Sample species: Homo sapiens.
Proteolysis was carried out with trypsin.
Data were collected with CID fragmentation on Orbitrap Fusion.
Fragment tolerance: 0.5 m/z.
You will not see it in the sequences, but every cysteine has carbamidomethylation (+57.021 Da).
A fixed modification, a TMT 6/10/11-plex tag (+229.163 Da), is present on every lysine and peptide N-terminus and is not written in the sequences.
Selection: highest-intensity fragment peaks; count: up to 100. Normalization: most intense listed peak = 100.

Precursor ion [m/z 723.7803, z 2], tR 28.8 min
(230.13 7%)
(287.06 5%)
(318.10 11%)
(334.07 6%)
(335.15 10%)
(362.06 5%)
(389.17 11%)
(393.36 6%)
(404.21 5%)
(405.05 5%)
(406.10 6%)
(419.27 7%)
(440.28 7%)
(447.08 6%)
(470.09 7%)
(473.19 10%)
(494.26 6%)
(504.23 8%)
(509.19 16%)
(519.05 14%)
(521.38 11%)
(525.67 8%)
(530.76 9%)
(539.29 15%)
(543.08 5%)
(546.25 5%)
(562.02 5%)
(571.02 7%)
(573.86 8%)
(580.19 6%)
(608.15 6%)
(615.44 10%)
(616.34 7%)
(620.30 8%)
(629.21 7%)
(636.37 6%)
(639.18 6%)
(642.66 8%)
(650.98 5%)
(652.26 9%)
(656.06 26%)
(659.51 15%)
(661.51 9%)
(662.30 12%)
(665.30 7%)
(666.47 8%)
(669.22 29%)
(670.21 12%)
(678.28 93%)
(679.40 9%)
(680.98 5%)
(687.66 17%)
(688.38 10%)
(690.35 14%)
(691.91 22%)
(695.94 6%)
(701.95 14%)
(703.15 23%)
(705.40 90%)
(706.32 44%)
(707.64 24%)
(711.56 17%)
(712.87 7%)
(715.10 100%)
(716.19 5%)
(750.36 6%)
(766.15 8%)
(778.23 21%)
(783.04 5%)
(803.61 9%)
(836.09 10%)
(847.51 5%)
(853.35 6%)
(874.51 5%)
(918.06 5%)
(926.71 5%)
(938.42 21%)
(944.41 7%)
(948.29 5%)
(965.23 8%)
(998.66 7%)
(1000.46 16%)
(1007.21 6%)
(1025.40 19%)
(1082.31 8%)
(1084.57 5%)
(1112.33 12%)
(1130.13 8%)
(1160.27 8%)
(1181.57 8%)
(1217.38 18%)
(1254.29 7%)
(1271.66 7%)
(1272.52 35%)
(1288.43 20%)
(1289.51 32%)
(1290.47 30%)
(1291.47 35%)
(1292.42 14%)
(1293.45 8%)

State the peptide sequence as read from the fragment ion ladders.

The precursor at m/z 723.7803, charge 2+, has a neutral mass of 1445.546 Da.

y-ion ladder, read starting at the C-terminus, from H2O plus a proton (19.018):
y2 335.15: +316.13 = a gap consistent with C(+57.02) + R
y4 509.19: +174.04 = a mass that would fit S + S
y5 669.22: +160.03 = C(+57.02)
y? 1000.46: +331.24 = residues left unassigned
y? 1160.27: +159.81 = C(+57.02)
Last y ion to MH+: 286.28 = G with the terminal +229.16

b ions, from the N-terminus, starting at a proton (1.007):
b1 287.06: +286.05 = G with the terminal +229.16
b3 504.23: +217.17 = a gap consistent with C(+57.02) + G
b5 778.23: +274.00 = a gap consistent with C(+57.02) + N, or H + H
b6 938.42: +160.19 = C(+57.02)
b7 1025.40: +86.98 = S
b8 1112.33: +86.93 = S
b9 1272.52: +160.19 = C(+57.02)
Last b -> MH+ - H2O (whole peptide): 156.02 = R

Joining the ladders at b 504.23 and y 1000.46: 57.13 = G

What the steps support is GCG[gap 274.00]CSSCR; they leave the rest open.

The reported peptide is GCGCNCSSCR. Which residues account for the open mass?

274.00 Da is C(+57.02)N, whose residues add up to 274.074.
Calculated mass 1445.547 Da; observed 1445.546 Da.

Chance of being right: 99%
Fragment assignments:
  287.06 b1
  318.10 y2-NH3
  335.15 y2
  404.21 y3-H2O
  419.27 a2
  504.23 b3
  509.19 y4
  636.37 a4
  652.26 y5-NH3
  669.22 y5
  670.21 y5+i
  715.10 p-H2O(2+)
  750.36 a5
  778.23 b5
  938.42 b6
  1000.46 y8
  1025.40 b7
  1112.33 b8
  1160.27 y9
  1272.52 b9